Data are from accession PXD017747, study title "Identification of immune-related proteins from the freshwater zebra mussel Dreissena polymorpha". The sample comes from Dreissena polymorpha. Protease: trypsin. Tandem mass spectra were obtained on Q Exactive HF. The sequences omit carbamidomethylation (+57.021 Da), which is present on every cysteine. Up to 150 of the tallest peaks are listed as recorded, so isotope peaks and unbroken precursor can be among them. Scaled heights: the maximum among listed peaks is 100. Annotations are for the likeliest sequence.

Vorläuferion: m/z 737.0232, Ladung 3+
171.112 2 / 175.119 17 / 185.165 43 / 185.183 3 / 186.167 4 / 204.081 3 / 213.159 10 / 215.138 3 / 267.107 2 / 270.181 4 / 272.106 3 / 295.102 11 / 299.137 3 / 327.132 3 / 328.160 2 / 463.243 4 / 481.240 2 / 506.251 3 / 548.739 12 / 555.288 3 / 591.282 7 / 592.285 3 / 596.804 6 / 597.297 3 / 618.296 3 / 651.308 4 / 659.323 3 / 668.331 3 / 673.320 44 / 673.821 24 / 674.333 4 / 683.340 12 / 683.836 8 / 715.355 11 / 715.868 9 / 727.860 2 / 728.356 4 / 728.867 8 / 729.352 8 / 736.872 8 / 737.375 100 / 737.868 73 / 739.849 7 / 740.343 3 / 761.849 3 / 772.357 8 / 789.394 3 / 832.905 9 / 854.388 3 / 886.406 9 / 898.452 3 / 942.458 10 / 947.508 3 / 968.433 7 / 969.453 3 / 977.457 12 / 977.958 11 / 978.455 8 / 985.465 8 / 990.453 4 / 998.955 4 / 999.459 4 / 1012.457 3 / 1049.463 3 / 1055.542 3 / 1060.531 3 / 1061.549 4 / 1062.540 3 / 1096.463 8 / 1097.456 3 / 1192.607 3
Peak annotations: no assignments
Peptide call: not identified
Neutral mass: 2208.048 Da